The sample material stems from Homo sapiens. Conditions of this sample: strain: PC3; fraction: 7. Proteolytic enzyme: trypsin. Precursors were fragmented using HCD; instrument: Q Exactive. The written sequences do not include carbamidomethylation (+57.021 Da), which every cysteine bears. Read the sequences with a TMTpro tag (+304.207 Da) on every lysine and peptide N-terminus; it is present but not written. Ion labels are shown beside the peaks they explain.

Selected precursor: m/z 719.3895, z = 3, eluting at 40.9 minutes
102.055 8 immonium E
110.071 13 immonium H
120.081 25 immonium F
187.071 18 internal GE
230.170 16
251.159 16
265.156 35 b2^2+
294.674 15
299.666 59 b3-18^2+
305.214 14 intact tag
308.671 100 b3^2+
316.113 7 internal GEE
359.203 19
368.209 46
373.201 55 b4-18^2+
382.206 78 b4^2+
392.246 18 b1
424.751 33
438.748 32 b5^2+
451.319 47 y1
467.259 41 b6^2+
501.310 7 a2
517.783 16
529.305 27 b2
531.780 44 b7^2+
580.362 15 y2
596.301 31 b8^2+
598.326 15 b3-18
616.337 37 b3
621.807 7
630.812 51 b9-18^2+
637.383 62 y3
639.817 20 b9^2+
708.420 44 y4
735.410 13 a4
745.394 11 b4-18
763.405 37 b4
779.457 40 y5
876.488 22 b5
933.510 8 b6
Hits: {"SHSFIGEESVAAGEK": "99%"}
Elemental formula: C82[13C]14H152N20[15N]4O31; Cleavages seen: 14 of 14; Protein: Inositol monophosphatase 1 (IMPA1, P29218); Organism: Homo sapiens; Observed mass: 2155.147 Da; Cleavage: one end was not made by the enzyme; Residues whose order the peaks leave open: none